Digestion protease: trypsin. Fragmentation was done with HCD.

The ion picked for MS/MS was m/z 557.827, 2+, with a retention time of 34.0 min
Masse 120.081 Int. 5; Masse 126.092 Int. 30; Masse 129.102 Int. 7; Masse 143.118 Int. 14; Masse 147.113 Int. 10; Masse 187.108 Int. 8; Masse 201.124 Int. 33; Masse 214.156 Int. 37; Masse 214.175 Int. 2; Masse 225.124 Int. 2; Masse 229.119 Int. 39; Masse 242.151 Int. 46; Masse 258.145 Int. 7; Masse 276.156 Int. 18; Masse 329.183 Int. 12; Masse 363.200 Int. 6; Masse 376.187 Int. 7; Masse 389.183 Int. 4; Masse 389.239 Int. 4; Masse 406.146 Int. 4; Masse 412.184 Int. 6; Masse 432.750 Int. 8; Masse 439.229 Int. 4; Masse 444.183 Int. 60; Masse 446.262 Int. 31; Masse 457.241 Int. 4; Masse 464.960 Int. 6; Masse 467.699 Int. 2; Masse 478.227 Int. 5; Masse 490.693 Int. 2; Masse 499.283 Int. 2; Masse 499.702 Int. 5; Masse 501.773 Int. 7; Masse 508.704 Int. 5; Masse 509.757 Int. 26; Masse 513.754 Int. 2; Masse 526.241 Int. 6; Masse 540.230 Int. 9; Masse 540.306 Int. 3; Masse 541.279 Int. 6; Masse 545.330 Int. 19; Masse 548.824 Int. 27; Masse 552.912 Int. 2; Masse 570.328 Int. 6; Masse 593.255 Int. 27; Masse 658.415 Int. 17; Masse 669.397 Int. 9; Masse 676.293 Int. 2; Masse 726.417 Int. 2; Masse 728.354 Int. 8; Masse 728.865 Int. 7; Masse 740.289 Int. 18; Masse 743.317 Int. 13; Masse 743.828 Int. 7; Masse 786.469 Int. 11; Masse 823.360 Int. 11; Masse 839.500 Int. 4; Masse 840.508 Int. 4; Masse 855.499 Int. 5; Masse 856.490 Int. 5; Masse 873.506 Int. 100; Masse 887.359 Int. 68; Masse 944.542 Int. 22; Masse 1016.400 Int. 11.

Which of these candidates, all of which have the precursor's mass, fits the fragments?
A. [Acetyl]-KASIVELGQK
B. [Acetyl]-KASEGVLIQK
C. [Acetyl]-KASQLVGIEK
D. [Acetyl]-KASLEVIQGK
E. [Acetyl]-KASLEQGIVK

[Acetyl]-KASQLVGIEK, option C.

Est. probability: 0.95
Annotation: 873.506 -> y8; 242.151 -> b2; 214.156 -> a2; 446.262 -> y4; 548.824 -> p-H2O 2+; 944.542 -> y9; 545.330 -> y5; 276.156 -> y2; 658.415 -> y6; 143.118 -> a1; 329.183 -> b3; 786.469 -> y7; 147.113 -> y1; 669.397 -> b6; 258.145 -> y2-H2O; 129.102 -> y1-H2O; 570.328 -> b5; 855.499 -> y8-H2O; 439.229 -> b4-H2O; 840.508 -> b8 isotope; 839.500 -> b8; 457.241 -> b4; 389.239 -> y3; 225.124 -> b2-NH3; 726.417 -> b7